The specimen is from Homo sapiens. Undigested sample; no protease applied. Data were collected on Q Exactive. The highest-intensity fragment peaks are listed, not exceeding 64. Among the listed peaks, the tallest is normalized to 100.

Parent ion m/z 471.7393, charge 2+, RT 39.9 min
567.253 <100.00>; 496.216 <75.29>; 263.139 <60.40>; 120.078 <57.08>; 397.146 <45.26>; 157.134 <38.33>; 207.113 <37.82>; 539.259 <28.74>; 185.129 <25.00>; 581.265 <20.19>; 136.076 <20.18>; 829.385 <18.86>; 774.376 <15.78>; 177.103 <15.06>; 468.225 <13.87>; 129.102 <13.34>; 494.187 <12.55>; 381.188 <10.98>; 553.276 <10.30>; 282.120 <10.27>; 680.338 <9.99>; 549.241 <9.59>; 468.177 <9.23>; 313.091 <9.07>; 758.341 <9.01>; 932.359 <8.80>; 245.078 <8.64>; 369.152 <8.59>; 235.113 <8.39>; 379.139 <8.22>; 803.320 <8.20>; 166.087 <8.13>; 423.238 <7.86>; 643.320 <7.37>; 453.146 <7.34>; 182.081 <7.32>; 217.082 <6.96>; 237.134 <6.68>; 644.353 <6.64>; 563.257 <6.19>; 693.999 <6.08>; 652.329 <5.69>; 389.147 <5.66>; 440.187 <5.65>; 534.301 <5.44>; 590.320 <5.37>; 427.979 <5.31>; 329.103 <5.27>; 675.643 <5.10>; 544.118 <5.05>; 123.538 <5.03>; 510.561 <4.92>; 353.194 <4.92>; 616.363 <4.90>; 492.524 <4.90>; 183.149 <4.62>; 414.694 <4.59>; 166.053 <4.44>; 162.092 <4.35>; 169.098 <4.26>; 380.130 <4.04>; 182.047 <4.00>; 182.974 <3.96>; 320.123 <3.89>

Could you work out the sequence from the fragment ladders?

For the precursor at m/z 471.7393 in charge state 2+, the neutral mass is 941.464 Da.

y series, read from the C-terminus, starting from water plus a proton (19.018):
y1 166.087: +147.069 = F
y2 263.139: +97.052 = P
y ion 643.320: +380.181 = unidentified residues
y ion 758.341: +115.021 = D
y ion 829.385: +71.044 = A
Mass difference, last y ion to MH+: 113.09 = L/I

For the b series, read from the N-terminus and start from a proton (1.007):
b2 185.129: +184.122 = a mass that would fit A + L/I
b ion 581.265: +396.136 = unidentified residues
b ion 680.338: +99.073 = V
Subtracting water and the last b ion from MH+: 244.12 = a mass that would fit F + P, or L/I + M

Between the cleavages of b 581.265 and y 643.320, by the precursor mass: 281.11 = unidentified residues

These singly charged ions give only part of the sequence: LAD{281.11}VPF. L stands for leucine or isoleucine, which have the same mass.

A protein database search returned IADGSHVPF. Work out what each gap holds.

GSH weighs 281.112, for the gap of 281.11.
Its calculated mass is 941.461 Da, and the precursor gives 941.464.

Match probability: 0.99
Marked peaks:
157.134 → a2
166.087 → y1
185.129 → b2
263.139 → y2
282.120 → GSH internal
381.188 → GSHV internal
397.146 → DGSH internal
553.276 → a6
563.257 → b6-H2O
581.265 → b6
643.320 → y6
680.338 → b7
758.341 → y7
829.385 → y8